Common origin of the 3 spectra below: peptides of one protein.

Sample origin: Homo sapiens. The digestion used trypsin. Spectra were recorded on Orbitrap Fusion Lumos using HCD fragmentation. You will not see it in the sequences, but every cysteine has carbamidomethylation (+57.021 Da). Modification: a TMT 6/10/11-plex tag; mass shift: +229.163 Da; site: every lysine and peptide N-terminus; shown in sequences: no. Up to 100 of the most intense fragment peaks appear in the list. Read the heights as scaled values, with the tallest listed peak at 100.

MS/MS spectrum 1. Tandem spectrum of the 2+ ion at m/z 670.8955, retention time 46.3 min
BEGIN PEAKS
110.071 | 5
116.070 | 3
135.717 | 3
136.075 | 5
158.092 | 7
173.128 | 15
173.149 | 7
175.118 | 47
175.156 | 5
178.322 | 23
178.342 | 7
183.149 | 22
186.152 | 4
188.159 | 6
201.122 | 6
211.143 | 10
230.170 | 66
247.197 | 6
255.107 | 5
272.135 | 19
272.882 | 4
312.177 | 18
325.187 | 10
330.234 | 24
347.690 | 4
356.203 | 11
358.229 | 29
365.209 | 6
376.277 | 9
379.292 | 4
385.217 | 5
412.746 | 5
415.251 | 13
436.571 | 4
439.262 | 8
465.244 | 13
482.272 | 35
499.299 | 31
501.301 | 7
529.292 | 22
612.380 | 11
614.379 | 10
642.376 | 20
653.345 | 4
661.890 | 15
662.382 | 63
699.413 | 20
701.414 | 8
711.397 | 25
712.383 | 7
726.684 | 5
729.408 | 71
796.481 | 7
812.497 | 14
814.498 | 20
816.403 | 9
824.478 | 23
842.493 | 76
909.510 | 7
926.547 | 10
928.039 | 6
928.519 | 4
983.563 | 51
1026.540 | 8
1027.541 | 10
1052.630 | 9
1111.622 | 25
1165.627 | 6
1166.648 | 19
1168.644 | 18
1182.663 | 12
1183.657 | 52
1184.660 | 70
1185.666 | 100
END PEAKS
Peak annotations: 175.118 (y1+ +R), 499.299 (y4+ +PLN), 612.380 (y5+ +L), 699.413 (y6+ +S), 812.497 (y7+ +L), 926.547 (y8+ +N), 983.563 (y9+ +G), 358.229 (b1+ +Q), 415.251 (b2+ +G), 529.292 (b3+ +N), 642.376 (b4+ +L), 729.408 (b5+ +S), 842.493 (b6+ +L), 1052.630 (b8+ +PL), 158.092 (y1-NH3+), 272.135 (y2-NH3+), 385.217 (y3-NH3+), 482.272 (y4-NH3+), 909.510 (y8-NH3+), 711.397 (b5-H2O+), 712.383 (b5-NH3+), 824.478 (b6-H2O+), 330.234 (a1+), 501.301 (a3+), 614.379 (a4+), 701.414 (a5+), 814.498 (a6+), 661.890 (p-H2O++), 662.382 (p-NH3++), 173.128 (int(LS-CO)), 183.149 (int(LP-CO)), 201.122 (int(LS)), 211.143 (int(LP)), 325.187 (int(PLN)), 230.170 (intact tag)
Call: QGNLSLPLNR (confidence 99%)

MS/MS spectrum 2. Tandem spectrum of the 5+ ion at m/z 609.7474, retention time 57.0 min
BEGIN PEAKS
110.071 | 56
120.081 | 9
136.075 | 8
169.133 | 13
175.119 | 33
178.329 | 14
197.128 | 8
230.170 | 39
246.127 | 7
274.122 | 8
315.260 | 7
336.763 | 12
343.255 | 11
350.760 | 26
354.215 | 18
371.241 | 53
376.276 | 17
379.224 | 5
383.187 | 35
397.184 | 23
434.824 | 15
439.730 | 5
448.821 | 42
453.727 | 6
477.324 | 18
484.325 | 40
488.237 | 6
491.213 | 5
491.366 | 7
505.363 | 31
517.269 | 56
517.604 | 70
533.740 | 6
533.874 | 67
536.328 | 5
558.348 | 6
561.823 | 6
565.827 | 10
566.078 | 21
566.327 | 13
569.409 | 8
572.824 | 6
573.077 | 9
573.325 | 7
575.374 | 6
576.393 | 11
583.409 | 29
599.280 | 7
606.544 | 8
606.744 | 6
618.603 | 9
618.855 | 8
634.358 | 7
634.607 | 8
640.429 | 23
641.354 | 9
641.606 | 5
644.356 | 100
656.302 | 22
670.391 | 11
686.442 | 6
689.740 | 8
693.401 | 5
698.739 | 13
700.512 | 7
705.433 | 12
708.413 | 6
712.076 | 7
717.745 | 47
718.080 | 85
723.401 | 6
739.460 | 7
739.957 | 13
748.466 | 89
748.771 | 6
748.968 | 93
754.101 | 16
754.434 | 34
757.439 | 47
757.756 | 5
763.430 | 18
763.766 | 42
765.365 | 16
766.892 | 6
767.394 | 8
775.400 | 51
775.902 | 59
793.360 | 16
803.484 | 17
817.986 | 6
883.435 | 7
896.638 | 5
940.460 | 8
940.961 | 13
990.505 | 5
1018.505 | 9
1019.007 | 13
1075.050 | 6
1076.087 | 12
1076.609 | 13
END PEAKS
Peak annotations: 175.119 (y1+ +R), 371.241 (y3+ +PV), 484.325 (y4+ +L), 644.356 (y5+ +C), 757.439 (y6+ +L), 379.224 (y6++), 775.400 (y13++), 517.269 (y13+++), 883.435 (y15++ +TD), 940.460 (y16++ +N), 1018.505 (y18++ +GV), 1075.050 (y19++ +I), 343.255 (b1+ +L), 700.512 (b2+ +K), 350.760 (b2++), 896.638 (b4+ +PV), 448.821 (b4++), 505.363 (b5++ +I), 533.874 (b6++ +G), 583.409 (b7++ +V), 640.429 (b8++ +N), 748.466 (b10++ +TD), 698.739 (b15+++), 717.745 (b16+++ +G), 763.430 (b17+++ +H), 354.215 (y3-NH3+), 766.892 (y13-NH3++), 739.460 (b10-H2O++), 739.957 (b10-NH3++), 315.260 (a1+), 169.133 (int(PV-CO)), 197.128 (int(PV)), 246.127 (int(LC-CO)), 274.122 (int(LC)), 599.280 (int(PERSE)), 656.302 (int(PERSEG)), 110.071 (immonium H), 230.170 (intact tag), 517.604 (y13+++ isotope), 718.080 (b16+++ isotope), 748.968 (b10++ isotope), 763.766 (b17+++ isotope), 767.394 (y13-NH3++ isotope), 775.902 (y13++ isotope), 940.961 (y16++ isotope), 1019.007 (y18++ isotope)
Call: LKPVIGVNTDPERSEGHLCLPVR (confidence 99%)

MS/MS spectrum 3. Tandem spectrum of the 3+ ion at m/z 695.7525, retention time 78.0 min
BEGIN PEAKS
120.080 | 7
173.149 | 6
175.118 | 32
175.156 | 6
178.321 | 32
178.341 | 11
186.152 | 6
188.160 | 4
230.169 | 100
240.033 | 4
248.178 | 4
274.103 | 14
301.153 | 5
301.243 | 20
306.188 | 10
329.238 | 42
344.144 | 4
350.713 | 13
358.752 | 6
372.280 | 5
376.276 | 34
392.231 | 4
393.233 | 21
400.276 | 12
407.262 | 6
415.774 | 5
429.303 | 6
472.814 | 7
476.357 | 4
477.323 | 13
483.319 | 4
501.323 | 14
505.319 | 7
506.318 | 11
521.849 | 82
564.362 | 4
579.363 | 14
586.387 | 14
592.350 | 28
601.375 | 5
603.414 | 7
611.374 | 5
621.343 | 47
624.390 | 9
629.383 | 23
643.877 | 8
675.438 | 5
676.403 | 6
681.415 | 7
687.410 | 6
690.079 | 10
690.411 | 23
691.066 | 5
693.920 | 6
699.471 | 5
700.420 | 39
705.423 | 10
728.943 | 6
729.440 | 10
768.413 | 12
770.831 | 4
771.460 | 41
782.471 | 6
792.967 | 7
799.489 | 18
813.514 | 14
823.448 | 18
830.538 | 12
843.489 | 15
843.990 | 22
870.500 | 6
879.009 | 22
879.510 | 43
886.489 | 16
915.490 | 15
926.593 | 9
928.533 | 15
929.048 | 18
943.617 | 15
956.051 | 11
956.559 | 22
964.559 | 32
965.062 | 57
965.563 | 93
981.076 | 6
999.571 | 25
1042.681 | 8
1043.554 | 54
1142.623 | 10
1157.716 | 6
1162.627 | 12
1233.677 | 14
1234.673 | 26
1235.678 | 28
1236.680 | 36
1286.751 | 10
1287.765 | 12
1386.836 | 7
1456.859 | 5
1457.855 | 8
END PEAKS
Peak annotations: 175.118 (y1+ +R), 603.414 (y3+ +AK), 358.752 (y4++ +I), 830.538 (y5+ +N), 415.774 (y5++), 943.617 (y6+ +L), 1042.681 (y7+ +V), 521.849 (y7++), 1157.716 (y8+ +D), 579.363 (y8++), 1286.751 (y9+ +E), 643.877 (y9++), 1456.859 (y11+ +AV), 728.943 (y11++), 792.967 (y12++ +Q), 843.489 (y13++ +T), 879.009 (y14++ +A), 329.238 (b1+ +V), 400.276 (b2+ +A), 501.323 (b3+ +T), 629.383 (b4+ +Q), 700.420 (b5+ +A), 799.489 (b6+ +V), 928.533 (b7+ +E), 1043.554 (b8+ +D), 1142.623 (b9+ +V), 586.387 (y3-NH3+), 699.471 (y4-NH3+), 813.514 (y5-NH3+), 407.262 (y5-NH3++), 926.593 (y6-NH3+), 870.500 (y14-NH3++), 611.374 (b4-H2O+), 301.243 (a1+), 372.280 (a2+), 690.079 (p-NH3+++), 344.144 (int(VED)), 230.169 (intact tag), 690.411 (p-NH3+++ isotope), 729.440 (y11++ isotope), 843.990 (y13++ isotope), 879.510 (y14++ isotope), 1287.765 (y9+ isotope), 1457.855 (y11+ isotope)
Call: VATQAVEDVLNIAKR (confidence 99%)

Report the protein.
NAD kinase 2, mitochondrial (NADK2, Q4G0N4).

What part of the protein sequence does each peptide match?
LKPVIGVNTDPERSEGHLCLPVR (175-197), VATQAVEDVLNIAKR (326-340), QGNLSLPLNR (341-350).

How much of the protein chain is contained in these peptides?
Residues covered: 48; residues in the protein: 442; coverage: 11%.